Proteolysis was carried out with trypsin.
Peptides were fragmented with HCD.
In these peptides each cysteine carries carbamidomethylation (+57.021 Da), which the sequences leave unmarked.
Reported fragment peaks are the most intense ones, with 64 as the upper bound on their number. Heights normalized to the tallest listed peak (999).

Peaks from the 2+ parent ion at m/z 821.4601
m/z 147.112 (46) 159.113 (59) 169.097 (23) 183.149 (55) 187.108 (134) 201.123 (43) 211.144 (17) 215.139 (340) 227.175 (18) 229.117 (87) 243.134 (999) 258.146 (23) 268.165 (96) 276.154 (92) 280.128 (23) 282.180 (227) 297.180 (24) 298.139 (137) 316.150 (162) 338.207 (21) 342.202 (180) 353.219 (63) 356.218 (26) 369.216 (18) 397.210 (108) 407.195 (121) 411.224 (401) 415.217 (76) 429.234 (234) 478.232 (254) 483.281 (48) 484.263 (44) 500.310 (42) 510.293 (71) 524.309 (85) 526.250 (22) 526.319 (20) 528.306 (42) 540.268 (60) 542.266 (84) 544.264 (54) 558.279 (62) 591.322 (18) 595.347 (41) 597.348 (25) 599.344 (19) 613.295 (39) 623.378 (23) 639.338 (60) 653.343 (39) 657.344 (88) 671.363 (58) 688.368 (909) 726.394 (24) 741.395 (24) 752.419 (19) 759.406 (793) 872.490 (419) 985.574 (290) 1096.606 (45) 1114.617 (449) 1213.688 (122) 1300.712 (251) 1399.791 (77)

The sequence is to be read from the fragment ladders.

Since the precursor at m/z 821.4601 has charge 2+, its neutral mass is 1640.906 Da.

The y ladder begins at 19.018 (water plus a proton) and is read from the C-terminus:
y1 147.112: +128.094 = K
y2 276.154: +129.042 = E
y3 407.195: +131.041 = M
y4 478.232: +71.037 = A
y5 591.322: +113.090 = L/I
y6 688.368: +97.046 = P
y7 759.406: +71.038 = A
y8 872.490: +113.084 = L/I
y9 985.574: +113.084 = L/I
y10 1114.617: +129.043 = E
y11 1213.688: +99.071 = V
y12 1300.712: +87.024 = S
y13 1399.791: +99.079 = V
Interval from the last y ion to the full peptide (MH+): 242.12 = a gap that may be E + L/I, or K + N (this step gives no order)

Stepping through the b ions from the N-terminus, beginning from a proton (1.007):
b2 243.134: +242.127 = a gap that may be E + L/I, or K + N (this step gives no order)
b3 342.202: +99.068 = V
b4 429.234: +87.032 = S
b5 528.306: +99.072 = V
b6 657.344: +129.038 = E

Reading, N- to C-terminus: [242.127 Da]VSVELLAPLAMEK (unresolved stretches are given as masses). Leu and Ile weigh the same, so both are written L.

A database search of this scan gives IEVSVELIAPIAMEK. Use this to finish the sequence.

242.127 Da is IE, whose residues add up to 242.127.
Its calculated mass is 1640.906 Da, and the precursor gives 1640.906.

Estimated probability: 0.99
Matched peaks:
* 147.11 = y1
* 276.15 = y2
* 407.20 = y3
* 478.23 = y4
* 591.32 = y5
* 688.37 = y6
* 759.41 = y7
* 872.49 = y8
* 985.57 = y9
* 1114.62 = y10
* 1213.69 = y11
* 1300.71 = y12
* 1399.79 = y13
* 243.13 = b2
* 342.20 = b3
* 429.23 = b4
* 528.31 = b5
* 657.34 = b6
* 258.15 = y2-18
* 741.40 = y7-18
* 1096.61 = y10-18
* 411.22 = b4-18
* 510.29 = b5-18
* 639.34 = b6-18
* 752.42 = b7-18
* 215.14 = a2
* 500.31 = a5
* 159.11 = int. VS-28
* 169.10 = int. AP
* 183.15 = int. PI-28
* 187.11 = int. VS
* 201.12 = int. EV-28
* 211.14 = int. PI
* 227.18 = int. LI
* 229.12 = int. EV
* 282.18 = int. IAP
* 298.14 = int. EVS-18
* 316.15 = int. EVS
* 338.21 = int. ELI-18
* 353.22 = int. APIA
* 356.22 = int. ELI
* 415.22 = int. EVSV
* 542.27 = int. PIAME